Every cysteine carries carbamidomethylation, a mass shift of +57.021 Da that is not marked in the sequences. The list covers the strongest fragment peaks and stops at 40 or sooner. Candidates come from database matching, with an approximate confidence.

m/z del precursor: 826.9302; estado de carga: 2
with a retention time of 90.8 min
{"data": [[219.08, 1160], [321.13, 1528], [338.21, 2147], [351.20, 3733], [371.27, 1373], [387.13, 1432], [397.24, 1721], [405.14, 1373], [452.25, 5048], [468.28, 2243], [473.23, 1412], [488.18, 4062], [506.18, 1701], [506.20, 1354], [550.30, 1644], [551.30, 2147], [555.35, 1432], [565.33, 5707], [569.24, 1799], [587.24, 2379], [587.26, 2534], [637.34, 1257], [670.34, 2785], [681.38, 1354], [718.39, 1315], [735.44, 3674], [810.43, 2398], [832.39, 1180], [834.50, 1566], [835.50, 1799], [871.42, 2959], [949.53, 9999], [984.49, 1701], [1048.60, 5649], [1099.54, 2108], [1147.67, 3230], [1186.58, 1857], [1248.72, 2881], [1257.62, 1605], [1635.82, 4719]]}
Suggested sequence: DASMTVVDVGLLTGFK
Reliability: 0.99
Could also be: -
Modifications: none
Molecular formula: C73H121N17O24S
Precursor error: -2.0 ppm
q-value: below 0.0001
Stretches of unproven order: D1-M4, G10-L11, G14-K16
Peak labels:
m/z 351.20: y3 +GFK
m/z 452.25: y4 +T
m/z 565.33: y5 +L
m/z 735.44: y7 +GL
m/z 834.50: y8 +V
m/z 949.53: y9 +D
m/z 1048.60: y10 +V
m/z 1147.67: y11 +V
m/z 1248.72: y12 +T
m/z 405.14: b4
m/z 506.20: b5 +T
m/z 681.38: y13-18^2
m/z 387.13: b4-18
m/z 488.18: b5-18
m/z 587.26: b6-18
m/z 219.08: int. SM

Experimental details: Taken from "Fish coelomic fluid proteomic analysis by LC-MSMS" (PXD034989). Proteins were subjected to digestion with trypsin. Data were collected on timsTOF Pro.